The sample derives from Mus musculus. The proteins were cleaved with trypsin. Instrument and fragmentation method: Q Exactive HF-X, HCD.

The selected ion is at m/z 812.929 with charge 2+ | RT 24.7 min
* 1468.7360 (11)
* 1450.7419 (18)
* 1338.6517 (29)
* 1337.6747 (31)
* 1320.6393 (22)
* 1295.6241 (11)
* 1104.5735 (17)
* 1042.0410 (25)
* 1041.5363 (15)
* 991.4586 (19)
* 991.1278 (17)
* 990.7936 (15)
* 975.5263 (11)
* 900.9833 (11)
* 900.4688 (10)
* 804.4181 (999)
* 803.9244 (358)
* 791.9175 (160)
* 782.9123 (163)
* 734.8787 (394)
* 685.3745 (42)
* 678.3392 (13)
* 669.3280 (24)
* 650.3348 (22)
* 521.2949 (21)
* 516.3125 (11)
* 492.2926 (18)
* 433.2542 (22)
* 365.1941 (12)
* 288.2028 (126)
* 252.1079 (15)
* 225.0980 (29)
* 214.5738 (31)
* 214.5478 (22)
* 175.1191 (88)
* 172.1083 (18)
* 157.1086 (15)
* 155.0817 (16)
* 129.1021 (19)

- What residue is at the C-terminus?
  Arginine, R.

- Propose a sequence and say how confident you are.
  NHLREESSRVELR
Reliability: secure, 99%

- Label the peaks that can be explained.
  804.4181 (parent-17^2), 803.9244 (parent-18^2), 288.2028 (y2), 175.1191 (y1), 1337.6747 (b11), 669.3280 (b11^2), 1320.6393 (b11-17), 650.3348 (b5), 521.2949 (b4), 1450.7419 (b12), 1104.5735 (y9), 157.1086 (y1-18), 252.1079 (b2), 365.1941 (b3), 516.3125 (y4), 975.5263 (y8)

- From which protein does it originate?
  Zinc finger CCCH domain-containing protein 13 (Zc3h13, E9Q784), residues 593 to 605.

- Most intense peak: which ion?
  The signal at m/z 804.4181 corresponds to parent-17^2, namely the whole peptide after loss of ammonia.